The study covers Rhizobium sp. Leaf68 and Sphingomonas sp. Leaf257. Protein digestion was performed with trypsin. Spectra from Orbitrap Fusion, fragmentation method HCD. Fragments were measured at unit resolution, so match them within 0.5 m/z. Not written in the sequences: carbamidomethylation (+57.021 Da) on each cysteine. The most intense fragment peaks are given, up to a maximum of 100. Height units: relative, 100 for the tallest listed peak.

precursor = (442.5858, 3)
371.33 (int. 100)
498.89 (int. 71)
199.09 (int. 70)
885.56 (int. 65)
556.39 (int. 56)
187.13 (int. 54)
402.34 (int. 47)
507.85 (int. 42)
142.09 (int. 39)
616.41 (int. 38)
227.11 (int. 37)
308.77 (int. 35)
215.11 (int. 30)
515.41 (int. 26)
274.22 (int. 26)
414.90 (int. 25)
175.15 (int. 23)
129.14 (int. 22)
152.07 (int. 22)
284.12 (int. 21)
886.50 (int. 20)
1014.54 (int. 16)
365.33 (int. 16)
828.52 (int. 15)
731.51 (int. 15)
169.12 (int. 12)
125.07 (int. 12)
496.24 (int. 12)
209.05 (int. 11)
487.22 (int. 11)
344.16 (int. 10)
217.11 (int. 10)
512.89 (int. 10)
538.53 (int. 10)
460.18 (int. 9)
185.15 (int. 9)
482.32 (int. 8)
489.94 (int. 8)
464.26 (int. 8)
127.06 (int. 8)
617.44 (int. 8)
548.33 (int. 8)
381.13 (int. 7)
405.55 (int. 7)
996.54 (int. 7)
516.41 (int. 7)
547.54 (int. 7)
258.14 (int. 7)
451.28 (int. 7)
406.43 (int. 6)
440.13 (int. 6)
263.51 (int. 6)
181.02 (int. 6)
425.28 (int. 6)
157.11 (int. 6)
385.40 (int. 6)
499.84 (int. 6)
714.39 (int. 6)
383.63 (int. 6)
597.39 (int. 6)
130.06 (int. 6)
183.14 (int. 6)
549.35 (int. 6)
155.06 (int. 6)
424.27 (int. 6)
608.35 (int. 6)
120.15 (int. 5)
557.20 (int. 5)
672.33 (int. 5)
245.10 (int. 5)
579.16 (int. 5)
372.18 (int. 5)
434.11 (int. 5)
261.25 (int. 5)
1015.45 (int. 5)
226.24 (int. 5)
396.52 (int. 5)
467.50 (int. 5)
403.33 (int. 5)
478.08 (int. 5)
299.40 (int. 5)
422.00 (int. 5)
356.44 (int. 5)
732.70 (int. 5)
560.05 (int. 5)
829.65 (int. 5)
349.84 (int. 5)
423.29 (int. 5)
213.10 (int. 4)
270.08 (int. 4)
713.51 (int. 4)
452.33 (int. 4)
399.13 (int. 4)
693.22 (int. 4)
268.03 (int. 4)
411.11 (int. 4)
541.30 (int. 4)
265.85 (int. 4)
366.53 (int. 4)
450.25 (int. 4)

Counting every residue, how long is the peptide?
12 amino acid residues.

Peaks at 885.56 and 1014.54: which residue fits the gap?
The difference is 128.98, which corresponds to glutamate (E), residue mass 129.04.

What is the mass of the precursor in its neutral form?
A neutral mass of 1324.736 Da follows from (m/z − 1.00728) × 3.

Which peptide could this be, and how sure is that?
#1 LTPEGPDTLKVR, high

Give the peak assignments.
175.15,y1
274.22,y2
402.34,y3
515.41,y4
616.41,y5
308.77,y5^2+
731.51,y6
828.52,y7
414.90,y7^2+
885.56,y8
1014.54,y9
507.85,y9^2+
556.39,y10^2+
371.33,y10^3+
215.11,b2
423.29,b4-H2O
187.13,a2
403.33,y3 13C
516.41,y4 13C
617.44,y5 13C
732.70,y6 13C
829.65,y7 13C
886.50,y8 13C
1015.45,y9 13C

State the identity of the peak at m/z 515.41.
Peak m/z 515.41 -> y4: the last 4 residues (LKVR), charge 1+.

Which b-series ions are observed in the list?
b2.